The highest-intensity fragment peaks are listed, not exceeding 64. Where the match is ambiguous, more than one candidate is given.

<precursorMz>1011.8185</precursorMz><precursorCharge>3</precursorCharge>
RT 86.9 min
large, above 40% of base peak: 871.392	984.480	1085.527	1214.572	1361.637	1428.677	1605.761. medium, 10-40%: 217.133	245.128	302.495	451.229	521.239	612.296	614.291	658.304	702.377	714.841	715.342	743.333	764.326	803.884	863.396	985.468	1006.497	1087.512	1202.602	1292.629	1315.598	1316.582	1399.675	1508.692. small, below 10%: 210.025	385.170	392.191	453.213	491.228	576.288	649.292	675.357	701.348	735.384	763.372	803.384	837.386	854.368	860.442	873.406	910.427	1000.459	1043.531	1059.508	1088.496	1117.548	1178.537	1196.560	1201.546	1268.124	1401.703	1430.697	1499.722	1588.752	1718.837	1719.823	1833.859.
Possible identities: {"YDKNQDVHSIN(+0.98)LPFFETLQEYFER": "75%"}
Precursor neutral mass: 3032.434 Da
Assignments: 217.133 (int PF-CO) | 245.128 (int PF) | 451.229 (y3) | 453.213 (int HSIN(+0.98)) | 521.239 (b4) | 614.291 (y4) | 649.292 (b5) | 658.304 (b11^2) | 714.841 (b12^2) | 715.342 (b12^2 iso1) | 743.333 (y5) | 763.372 (b13^2) | 764.326 (b6) | 803.384 (y12^2) | 854.368 (y6-NH3) | 863.396 (b7) | 871.392 (y6) | 910.427 (b15^2) | 984.480 (y7) | 1000.459 (b8) | 1085.527 (y8) | 1196.560 (y9-H2O) | 1201.546 (b20-H2O^2) | 1214.572 (y9) | 1315.598 (b11) | 1361.637 (y10) | 1428.677 (b12) | 1508.692 (y11) | 1588.752 (y12-NH3) | 1605.761 (y12) | 1718.837 (y13) | 1833.859 (y14)

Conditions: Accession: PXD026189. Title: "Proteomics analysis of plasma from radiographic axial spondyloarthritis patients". The sample was sourced from Homo sapiens. Recorded for this sample: material: depleted plasma; treatment: adalimumab; clinical group: axial spondyloarthritis, non-responder. Protein digestion was performed with trypsin. The instrument was Q Exactive HF.